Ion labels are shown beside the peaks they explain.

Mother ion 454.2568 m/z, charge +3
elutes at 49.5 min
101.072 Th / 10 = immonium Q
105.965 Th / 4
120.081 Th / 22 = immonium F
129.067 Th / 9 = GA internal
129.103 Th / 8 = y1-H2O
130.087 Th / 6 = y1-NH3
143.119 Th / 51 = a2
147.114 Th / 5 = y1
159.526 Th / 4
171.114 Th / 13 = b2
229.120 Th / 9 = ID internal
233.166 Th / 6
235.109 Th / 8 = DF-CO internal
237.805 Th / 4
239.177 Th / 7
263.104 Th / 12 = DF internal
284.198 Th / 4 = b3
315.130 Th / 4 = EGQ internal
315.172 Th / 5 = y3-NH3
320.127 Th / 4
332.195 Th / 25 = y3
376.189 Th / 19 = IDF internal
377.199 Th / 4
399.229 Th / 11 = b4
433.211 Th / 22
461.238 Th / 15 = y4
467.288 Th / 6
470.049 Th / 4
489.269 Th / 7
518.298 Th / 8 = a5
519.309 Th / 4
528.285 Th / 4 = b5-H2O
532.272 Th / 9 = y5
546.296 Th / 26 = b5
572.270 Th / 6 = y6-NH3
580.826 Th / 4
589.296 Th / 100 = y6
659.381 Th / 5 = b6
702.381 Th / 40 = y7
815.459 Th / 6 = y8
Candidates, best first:
#1 GLIDFLLGAEGQK: high
Modified residues: none | Chemical formula: C62H101N15O19 | Calculated mass: 1359.7398 Da | Precursor error: +6.4 ppm | Explained intensity: 85% | Backbone bonds with an ion: 10 of 12 | Observed mass: 1359.749 Da | Stretches of unproven order: G1-L2, G11-Q12

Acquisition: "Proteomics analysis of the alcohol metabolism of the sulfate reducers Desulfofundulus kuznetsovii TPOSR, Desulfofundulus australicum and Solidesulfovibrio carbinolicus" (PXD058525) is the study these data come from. Sample details: material: cells; genotype: wild type; treatment: electron donor: methanol; dose: 20 mM; medium: sulfate basal medium with cobalt and vitamin B12; time: mid-exponential phase. Proteins were cut into peptides with trypsin. MS/MS on Orbitrap Exploris 480, fragmentation by HCD.